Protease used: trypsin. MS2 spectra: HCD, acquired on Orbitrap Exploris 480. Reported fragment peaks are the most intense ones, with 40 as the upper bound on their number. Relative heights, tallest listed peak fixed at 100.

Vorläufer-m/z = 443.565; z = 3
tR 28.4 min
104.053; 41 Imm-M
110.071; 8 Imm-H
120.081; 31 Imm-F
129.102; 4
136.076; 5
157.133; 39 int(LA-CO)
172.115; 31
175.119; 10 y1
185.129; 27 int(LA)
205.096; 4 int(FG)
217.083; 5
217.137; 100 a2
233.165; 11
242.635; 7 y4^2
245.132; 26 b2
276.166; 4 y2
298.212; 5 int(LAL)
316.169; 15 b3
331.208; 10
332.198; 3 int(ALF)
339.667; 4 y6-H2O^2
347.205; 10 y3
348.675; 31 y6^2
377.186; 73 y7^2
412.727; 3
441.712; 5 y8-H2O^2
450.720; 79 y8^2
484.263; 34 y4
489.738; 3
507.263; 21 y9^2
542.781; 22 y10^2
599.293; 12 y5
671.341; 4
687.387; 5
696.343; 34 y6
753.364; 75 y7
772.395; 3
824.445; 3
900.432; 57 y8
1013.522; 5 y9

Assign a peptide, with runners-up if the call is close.
MLALFGPDHATR
Confidence in the match: 99%

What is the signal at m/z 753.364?
You are looking at y7 at m/z 753.364, which corresponds to the last 7 residues (GPDHATR), charge 1+.